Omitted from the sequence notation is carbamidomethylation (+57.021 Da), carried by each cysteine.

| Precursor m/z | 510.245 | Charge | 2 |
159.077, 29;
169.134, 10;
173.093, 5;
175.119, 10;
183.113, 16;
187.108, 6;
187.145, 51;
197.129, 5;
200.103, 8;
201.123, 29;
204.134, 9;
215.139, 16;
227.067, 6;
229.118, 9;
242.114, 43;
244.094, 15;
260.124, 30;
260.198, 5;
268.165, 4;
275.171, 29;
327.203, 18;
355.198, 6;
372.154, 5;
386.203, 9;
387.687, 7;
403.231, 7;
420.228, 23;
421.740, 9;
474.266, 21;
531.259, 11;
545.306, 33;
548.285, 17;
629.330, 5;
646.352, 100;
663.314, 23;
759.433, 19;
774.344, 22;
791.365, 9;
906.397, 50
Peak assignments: {"260.20": "y2", "420.23": "y3", "548.29": "y4", "663.31": "y5", "791.37": "y6", "906.40": "y7", "229.12": "b2", "531.26": "y4-NH3", "774.34": "y6-NH3", "201.12": "a2", "372.15": "internal QDQ"}
First choice: IDQDQCIK
ID confidence: 0.99
PTMs: only the fixed ones
Calculated monoisotopic mass: 1018.4753 Da
Intensity explained: 28%
Source protein: dihydrouracil dehydrogenase (NAD(+)) (SPO1777, Q5LSJ1)
Precursor neutral mass: 1018.475 Da
Further peaks fit a co-eluting peptide: SATITAAQAGK [z=2] - b2 159.08, y2 204.13, b3 260.12, y3 275.17, y4 403.23, y5 474.27, y6 545.31, y7 646.35, y8 759.43

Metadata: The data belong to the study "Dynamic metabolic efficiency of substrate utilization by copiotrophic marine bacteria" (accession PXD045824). Species listed for the study: Alteromonas macleodii and Ruegeria pomeroyi DSS-3. Digestion of the proteins employed trypsin. Analysis was carried out on Orbitrap Fusion.